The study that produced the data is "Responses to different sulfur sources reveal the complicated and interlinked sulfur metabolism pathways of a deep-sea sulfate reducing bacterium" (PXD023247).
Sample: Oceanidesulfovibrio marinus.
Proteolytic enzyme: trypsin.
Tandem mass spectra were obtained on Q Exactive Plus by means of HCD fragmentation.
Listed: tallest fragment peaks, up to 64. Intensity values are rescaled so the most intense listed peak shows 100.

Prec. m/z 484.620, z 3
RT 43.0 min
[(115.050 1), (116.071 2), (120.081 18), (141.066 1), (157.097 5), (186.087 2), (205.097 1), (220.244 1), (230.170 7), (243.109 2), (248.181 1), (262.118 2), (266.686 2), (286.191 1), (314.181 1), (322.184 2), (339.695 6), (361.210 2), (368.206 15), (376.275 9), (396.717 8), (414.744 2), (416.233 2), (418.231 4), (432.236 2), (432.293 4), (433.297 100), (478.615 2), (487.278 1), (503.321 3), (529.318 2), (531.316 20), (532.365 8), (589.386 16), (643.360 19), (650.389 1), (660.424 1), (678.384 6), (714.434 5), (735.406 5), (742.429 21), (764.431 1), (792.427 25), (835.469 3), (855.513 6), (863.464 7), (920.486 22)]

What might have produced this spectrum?
1. [TMT6plex]-MGLFGGAGVGK[TMT6plex]: 0.99

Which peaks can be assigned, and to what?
{"376.275": "y1", "433.297": "y2", "532.365": "y3", "266.686": "y3++", "589.386": "y4", "660.424": "y5", "361.210": "b1", "418.231": "b2", "531.316": "b3", "678.384": "b4", "735.406": "b5", "792.427": "b6", "863.464": "b7", "920.486": "b8", "503.321": "a3", "650.389": "a4", "764.431": "a6", "835.469": "a7", "478.615": "prec-H2O+++", "115.050": "int GG", "157.097": "int GV", "186.087": "int GGA", "205.097": "int FG", "243.109": "int GGAG", "262.118": "int FGG", "120.081": "F immonium", "230.170": "whole tag"}

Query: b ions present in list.
b1, b2, b3, b4, b5, b6, b7 and b8.

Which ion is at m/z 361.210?
The identity of the m/z 361.210 peak is b1: the first residue (M), charge 1+.

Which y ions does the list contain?
y1, y2, y3, y4 and y5.

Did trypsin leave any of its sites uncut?
Missed sites: 0.